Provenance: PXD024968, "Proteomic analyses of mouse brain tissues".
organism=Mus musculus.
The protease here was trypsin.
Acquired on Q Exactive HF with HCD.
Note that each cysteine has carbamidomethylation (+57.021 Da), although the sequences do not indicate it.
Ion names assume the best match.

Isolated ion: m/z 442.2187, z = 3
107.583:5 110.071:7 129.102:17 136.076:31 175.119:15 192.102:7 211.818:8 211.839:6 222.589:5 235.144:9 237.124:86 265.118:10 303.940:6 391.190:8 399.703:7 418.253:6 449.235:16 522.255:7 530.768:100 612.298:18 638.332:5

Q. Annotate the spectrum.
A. 175.119 -> y1 +R | 418.253 -> y3 +SR | 399.703 -> y6 2+ +NHE | 449.235 -> y7 2+ +V | 530.768 -> y8 2+ +Y | 612.298 -> y9 2+ +Y | 265.118 -> b2 +TY | 391.190 -> y6-NH3 2+ | 522.255 -> y8-NH3 2+ | 237.124 -> a2 | 110.071 -> H immonium | 136.076 -> Y immonium

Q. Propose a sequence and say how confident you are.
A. TYYVNHESRR
Assignment confidence: 0.99
Not ruled out: nothing close